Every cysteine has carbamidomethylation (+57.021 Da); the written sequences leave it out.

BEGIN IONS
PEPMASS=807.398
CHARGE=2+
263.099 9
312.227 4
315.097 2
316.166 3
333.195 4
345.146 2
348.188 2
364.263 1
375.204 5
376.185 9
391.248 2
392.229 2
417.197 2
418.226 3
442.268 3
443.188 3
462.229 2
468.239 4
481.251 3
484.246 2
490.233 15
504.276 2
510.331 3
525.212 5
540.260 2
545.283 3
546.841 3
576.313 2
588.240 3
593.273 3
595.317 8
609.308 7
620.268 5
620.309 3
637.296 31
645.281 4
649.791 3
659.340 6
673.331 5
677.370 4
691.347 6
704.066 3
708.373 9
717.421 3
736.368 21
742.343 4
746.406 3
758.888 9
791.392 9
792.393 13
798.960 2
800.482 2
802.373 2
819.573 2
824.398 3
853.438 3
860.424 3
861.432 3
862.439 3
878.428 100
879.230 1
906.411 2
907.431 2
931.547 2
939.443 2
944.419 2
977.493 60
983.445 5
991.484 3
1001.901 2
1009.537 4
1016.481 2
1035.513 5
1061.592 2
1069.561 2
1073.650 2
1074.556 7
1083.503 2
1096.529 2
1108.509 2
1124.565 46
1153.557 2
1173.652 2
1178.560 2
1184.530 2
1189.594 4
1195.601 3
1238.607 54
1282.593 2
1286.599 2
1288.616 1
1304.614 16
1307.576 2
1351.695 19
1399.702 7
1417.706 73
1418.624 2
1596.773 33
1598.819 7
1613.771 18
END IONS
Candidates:
  DFINFVSDK[hydroxyisobutyryl]EWK (confidence 0.90)
Mods: hydroxyisobutyrylation on K9; Molecular formula: C76H108N16O23; Matched intensity: 53%; From protein: Thioredoxin-related transmembrane protein 1 (Tmx1, Q8VBT0); Location: 122-133; Species: Mus musculus; Observed mass: 1612.781 Da; Residues whose order the peaks leave open: D1-F2, D8-K9, W11-K12
Matched peaks: 263.099 = b2; 316.166 = y2-17; 333.195 = y2; 348.188 = a3; 375.204 = internal FIN; 376.185 = b3; 417.197 = internal SDK[hydroxyisobutyryl]; 462.229 = y3; 490.233 = b4; 609.308 = a5; 620.268 = b5-17; 637.296 = b5; 659.340 = y4-17; 708.373 = a6; 736.368 = b6; 791.392 = y5; 860.424 = y6-18; 878.428 = y6; 977.493 = y7; 1124.565 = y8; 1238.607 = y9; 1351.695 = y10

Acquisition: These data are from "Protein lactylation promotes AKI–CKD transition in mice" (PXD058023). The analysed material came from Mus musculus. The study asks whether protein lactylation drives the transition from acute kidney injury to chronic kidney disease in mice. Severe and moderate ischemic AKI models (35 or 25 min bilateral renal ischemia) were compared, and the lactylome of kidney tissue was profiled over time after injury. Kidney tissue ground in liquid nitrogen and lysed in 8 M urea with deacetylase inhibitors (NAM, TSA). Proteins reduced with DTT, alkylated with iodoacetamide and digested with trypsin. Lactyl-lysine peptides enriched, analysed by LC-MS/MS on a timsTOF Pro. Recorded for this sample: material: kidney. Proteolytic enzyme: trypsin. Data were collected on timsTOF Pro. Multiply charged fragments may be listed at their singly charged m/z, since the data were charge-deconvoluted.